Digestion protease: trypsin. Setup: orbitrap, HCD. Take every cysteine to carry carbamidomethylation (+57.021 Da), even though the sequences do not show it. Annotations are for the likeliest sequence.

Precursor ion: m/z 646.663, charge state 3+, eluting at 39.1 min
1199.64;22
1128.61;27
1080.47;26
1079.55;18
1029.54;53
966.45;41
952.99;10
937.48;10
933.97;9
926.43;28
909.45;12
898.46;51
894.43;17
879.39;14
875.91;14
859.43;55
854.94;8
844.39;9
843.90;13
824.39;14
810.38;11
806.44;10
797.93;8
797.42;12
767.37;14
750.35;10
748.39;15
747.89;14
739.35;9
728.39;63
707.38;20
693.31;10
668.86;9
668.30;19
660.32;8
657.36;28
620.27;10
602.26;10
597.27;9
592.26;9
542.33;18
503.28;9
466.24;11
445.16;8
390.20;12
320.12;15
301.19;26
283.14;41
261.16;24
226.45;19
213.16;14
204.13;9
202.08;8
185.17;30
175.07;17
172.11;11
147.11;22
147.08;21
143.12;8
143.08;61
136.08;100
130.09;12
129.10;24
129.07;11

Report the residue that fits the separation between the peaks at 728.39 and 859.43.
Subtraction gives 131.04, which matches the residue mass of methionine (M) (131.04).

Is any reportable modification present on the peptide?
No.

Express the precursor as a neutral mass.
Taking the proton mass 1.00728 off the m/z and then multiplying by 3 gives 1936.967 Da.

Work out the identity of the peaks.
y1 at 147.11 | y3 at 301.19 | y5 at 542.33 | y6 at 657.36 | y7 at 728.39 | y8 at 859.43 | y10 at 1029.54 | y11 at 1128.61 | y12 at 1199.64 | y13++ at 668.86 | y15++ at 747.89 | y16++ at 797.42 | y17++ at 854.94 | y18++ at 898.46 | y19++ at 933.97 | b2 at 143.08 | b8 at 739.35 | b9 at 810.38 | b10 at 909.45 | b11 at 966.45 | b12 at 1079.55 | y1-H2O at 129.10 | y1-NH3 at 130.09 | internal QGP at 283.14 | y15++ iso1 at 748.39

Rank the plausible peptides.
AASDVTGHAVGIMADLQGPK - near certain, 99%